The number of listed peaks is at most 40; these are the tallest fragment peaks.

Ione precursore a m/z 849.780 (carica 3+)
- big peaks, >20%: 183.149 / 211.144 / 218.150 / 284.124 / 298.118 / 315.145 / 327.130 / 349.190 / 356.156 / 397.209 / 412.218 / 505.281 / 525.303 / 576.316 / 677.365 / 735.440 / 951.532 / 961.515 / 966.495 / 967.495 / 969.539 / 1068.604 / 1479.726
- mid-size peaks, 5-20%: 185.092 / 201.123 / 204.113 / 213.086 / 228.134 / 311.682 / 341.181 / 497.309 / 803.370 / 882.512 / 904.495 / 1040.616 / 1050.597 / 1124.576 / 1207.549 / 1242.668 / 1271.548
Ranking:
1) KPDALPIFSVPSGNYGNLTAGVMAK (confident)
Modified residues: none | Formula: C115H183N29O34S | Calculated monoisotopic mass: 2546.3203 Da | Matched intensity: 80% | Bonds covered: 16 of 24 | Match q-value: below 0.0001 | Protein match: Threonine synthase (thrC, Q8KAW6) | Location: 239-263 | Protein's organism: Chlorobaculum tepidum | Precursor neutral mass: 2546.318 Da | Order taken from the database: K1-D3, P11-N14, N17-L18, G21-V22, A24-K25
Fragment matches: 525.303 -> b5, 735.440 -> b7, 1479.726 -> y15, 677.365 -> y7, 349.190 -> y3, 961.515 -> y10, 1068.604 -> b10, 951.532 -> b9-H2O, 183.149 -> int. LP-CO, 284.124 -> int. PDA, 969.539 -> b9, 505.281 -> y5, 356.156 -> int. PSGN, 211.144 -> int. LP, 218.150 -> y2, 397.209 -> int. PDAL, 412.218 -> b4, 576.316 -> y6, 185.092 -> int. PS, 497.309 -> a5, 882.512 -> b8, 904.495 -> y9, 1050.597 -> b10-H2O, 341.181 -> b3, 201.123 -> y2-NH3, 1040.616 -> a10, 1124.576 -> y11, 213.086 -> int. PD, 228.134 -> int. NL, 311.682 -> b6^2

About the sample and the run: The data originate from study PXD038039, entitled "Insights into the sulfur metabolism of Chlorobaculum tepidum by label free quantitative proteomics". The origin of the sample is Chlorobaculum tepidum TLS. Conditions of this sample: material: whole cell lysate; time: 20 hours post incubation. Proteolysis: trypsin. Fragmentation was carried out by HCD.